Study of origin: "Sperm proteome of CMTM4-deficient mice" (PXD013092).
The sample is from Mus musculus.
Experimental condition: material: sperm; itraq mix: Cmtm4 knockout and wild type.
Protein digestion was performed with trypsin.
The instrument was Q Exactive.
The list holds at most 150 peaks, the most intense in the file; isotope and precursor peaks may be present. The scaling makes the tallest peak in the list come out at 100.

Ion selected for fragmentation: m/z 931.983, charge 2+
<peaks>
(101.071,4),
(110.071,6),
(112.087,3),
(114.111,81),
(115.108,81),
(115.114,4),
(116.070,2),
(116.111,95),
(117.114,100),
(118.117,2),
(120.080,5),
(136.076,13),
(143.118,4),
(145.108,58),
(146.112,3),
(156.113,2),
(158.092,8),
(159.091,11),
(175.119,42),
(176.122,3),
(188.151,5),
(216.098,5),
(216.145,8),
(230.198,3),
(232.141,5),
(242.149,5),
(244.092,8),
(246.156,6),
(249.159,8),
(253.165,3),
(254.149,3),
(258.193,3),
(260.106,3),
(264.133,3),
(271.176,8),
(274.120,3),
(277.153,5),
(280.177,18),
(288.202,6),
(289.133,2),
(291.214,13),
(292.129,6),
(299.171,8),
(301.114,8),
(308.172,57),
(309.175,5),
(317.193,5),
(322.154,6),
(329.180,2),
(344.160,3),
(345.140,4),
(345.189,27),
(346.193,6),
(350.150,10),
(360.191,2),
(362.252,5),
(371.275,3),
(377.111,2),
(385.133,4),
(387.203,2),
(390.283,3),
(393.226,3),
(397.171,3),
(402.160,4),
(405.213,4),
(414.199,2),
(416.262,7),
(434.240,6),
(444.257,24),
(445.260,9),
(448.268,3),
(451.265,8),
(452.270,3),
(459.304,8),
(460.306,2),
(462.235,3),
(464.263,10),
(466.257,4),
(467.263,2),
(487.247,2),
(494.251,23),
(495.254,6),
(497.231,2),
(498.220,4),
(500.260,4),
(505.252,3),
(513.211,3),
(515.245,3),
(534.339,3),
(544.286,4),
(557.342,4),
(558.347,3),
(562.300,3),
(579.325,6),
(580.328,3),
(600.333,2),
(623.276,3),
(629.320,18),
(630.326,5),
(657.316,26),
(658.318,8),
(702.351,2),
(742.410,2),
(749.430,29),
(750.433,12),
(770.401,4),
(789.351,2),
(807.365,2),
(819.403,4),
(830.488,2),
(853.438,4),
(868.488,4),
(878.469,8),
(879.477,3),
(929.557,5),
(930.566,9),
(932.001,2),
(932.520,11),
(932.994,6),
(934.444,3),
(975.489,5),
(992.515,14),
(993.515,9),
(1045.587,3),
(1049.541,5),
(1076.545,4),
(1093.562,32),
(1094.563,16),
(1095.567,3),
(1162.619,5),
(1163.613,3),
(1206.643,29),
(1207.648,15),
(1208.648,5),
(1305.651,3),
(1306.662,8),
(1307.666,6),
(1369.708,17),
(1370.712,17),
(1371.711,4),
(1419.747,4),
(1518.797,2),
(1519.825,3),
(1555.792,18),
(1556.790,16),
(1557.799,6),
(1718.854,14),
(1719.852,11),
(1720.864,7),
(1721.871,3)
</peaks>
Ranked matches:
* (itraq4)-YWYLTNEGIQYLR 99%
Intensity explained: 74%; Bonds covered: 11 of 12; Neutral mass: 1861.951 Da; Peptide ends: one end was not made by the enzyme; Order not fixed by the main ion series: G8-I9
Fragment ions:
117.114: tag reporter
116.111: tag reporter
115.108: tag reporter
114.111: tag reporter
145.108: cleaved tag
308.172: b1
175.119: y1
1093.562: y9
1206.643: y10
749.430: y6
657.316: b3
494.251: b2
629.320: a3
280.177: a1
1555.792: y12
1369.708: y11
1370.712: y11 M+1
1094.563: y9 M+1
1556.790: y12 M+1
1207.648: y10 M+1
992.515: y8
136.076: imm. Y
750.433: y6 M+1
159.091: imm. W
350.150: WY internal
993.515: y8 M+1
451.265: y3
271.176: y2-NH3
158.092: y1-NH3
301.114: NEG internal
299.171: GIQ internal
878.469: y7
658.318: b3 M+1
249.159: YL-CO internal
244.092: NE internal
292.129: QY internal
579.325: y4
322.154: WY-CO internal
495.254: b2 M+1
288.202: y2
434.240: y3-NH3
1557.799: y12 M+2
277.153: YL internal
630.326: a3 M+1
216.098: TN internal
309.175: b1 M+1
975.489: y8-NH3
242.149: IQ internal
1208.648: y10 M+2
115.114: tag reporter
466.257: a2
853.438: b5-H2O
345.140: TNE internal
770.401: b4
101.071: imm. Q
402.160: TNEG internal
1076.545: y9-NH3
1371.711: y11 M+2
405.213: IQY internal
562.300: y4-NH3
264.133: QY-CO internal
112.087: imm. R-NH3
1095.567: y9 M+2
580.328: y4 M+1
146.112: cleaved tag M+1
879.477: y7 M+1
462.235: GIQY internal
176.122: y1 M+1
452.270: y3 M+1
118.117: tag reporter M+1
414.199: NEGI internal
329.180: LTN internal
467.263: a2 M+1